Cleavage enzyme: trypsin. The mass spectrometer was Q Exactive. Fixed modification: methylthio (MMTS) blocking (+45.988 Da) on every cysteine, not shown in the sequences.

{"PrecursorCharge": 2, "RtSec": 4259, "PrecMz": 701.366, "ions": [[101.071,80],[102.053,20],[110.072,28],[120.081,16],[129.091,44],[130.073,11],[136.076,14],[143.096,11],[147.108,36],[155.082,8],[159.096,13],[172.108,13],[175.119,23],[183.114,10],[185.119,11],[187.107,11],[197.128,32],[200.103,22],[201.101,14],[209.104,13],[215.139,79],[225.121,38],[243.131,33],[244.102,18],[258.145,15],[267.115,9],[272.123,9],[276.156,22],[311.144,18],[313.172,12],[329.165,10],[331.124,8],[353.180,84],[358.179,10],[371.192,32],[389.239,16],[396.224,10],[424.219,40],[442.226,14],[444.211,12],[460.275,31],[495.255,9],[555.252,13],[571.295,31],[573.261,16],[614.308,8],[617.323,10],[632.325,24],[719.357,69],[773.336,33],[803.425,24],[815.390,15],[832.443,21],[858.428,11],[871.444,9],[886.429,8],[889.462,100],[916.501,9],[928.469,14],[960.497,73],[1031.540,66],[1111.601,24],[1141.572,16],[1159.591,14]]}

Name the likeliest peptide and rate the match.
1. ELQAAGLSGDALEK	99%

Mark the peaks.
Imm-Q (101.071), a1+ (102.053), int(QA-CO) (172.108), int(QA) (200.103), a2+ (215.139), b2-H2O+ (225.121), b2+ (243.131), y2-H2O+ (258.145), y2+ (276.156), int(SGDA) (331.124), b3-H2O+ (353.180), b3+ (371.192), y3+ (389.239), b4-H2O+ (424.219), b4+ (442.226), y4+ (460.275), b5-H2O+ (495.255), y12-H2O++ (571.295), y6-H2O+ (614.308), y6+ (632.325), y7+ (719.357), y8+ (832.443), y9-H2O+ (871.444), y9+ (889.462), y10+ (960.497), y11+ (1031.540), y12-H2O+ (1141.572), y12+ (1159.591)

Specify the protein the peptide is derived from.
Glucose-6-phosphate isomerase (GPI, A0A8V0XXA9), residues 450 to 463 (other genes whose proteins hold it: 1).

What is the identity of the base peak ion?
The annotation at m/z 889.462 is y9+, which stands for the last 9 residues (GLSGDALEK), charge 1+.

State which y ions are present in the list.
y2, y3, y4, y6, y7, y8, y9, y10, y11 and y12.